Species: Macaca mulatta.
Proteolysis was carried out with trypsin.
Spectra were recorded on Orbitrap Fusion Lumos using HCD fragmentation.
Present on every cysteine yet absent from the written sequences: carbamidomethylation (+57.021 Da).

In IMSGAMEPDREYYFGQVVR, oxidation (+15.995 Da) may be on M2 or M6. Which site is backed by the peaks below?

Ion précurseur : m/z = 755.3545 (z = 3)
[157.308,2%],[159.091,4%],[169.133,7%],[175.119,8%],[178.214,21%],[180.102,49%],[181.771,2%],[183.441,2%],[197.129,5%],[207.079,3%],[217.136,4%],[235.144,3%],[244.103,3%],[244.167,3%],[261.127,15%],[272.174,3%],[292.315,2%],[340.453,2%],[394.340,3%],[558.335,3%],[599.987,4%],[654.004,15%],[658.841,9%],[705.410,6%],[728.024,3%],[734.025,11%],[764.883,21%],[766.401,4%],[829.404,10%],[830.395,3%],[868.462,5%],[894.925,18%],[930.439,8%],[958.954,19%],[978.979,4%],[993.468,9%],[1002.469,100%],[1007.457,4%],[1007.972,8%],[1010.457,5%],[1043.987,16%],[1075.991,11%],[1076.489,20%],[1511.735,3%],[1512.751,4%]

Localization to M2 is in line with y14 2+ at 894.925, y16 2+ at 958.954 and y17 2+ at 1002.469; localization to M6 is not. The site turns out to be M2: IM(+15.99)SGAMEPDREYYFGQVVR.

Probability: 0.99
Marked peaks:
* 175.119 = y1
* 197.129 = b2-CH4SO
* 261.127 = b2
* 558.335 = y5
* 658.841 = y10 2+
* 705.410 = y6
* 734.025 = parent-CH4SO 3+
* 764.883 = y12 2+
* 829.404 = y13 2+
* 868.462 = y7
* 894.925 = y14 2+
* 930.439 = y15 2+
* 958.954 = y16 2+
* 993.468 = y17-H2O 2+
* 1002.469 = y17 2+
* 1043.987 = y18-CH4SO 2+
* 1075.991 = y18 2+
* 1076.489 = y18 2+ M+1
* 1511.735 = y12-NH3
* 1512.751 = y12-NH3 M+1